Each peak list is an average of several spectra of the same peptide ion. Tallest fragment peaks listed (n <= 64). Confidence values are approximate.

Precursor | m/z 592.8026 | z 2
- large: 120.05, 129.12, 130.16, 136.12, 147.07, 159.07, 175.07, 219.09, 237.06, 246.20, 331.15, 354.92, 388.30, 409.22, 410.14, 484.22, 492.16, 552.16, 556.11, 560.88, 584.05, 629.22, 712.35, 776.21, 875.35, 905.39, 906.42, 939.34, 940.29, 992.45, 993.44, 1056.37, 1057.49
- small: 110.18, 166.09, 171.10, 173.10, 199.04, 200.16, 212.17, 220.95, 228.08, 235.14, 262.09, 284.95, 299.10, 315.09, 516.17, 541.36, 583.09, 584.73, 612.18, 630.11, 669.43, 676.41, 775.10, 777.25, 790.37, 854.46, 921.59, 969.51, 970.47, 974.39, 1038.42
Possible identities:
1) KSDNALM(+15.99)YVK (very high)
Elemental formula: C51H85N13O17S
Bonds covered: 8 of 9
Order not shown by the fragments: N4-A5
Fragment ions:
ion	m/z
y1-H2O	129.12
y1	147.07
immonium Y	136.12
y9	1056.37
precursor-H2O++	584.05
y2	246.20
y3	409.22
b6	629.22
b7	776.21
y9 iso1	1057.49
b8	939.34
b3	331.15
y4	556.11
b9	1038.42
y5	669.43
y7	854.46
b6 iso1	630.11
b2-NH3	199.04
y2-H2O	228.08
y8	969.51
b7 iso1	777.25
b5	516.17
b6-NH3	612.18

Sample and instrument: The analysed material came from Zea mays. For these spectra the fragmentation method was HCD. Fragment masses are of low resolution, good to about 0.5 m/z.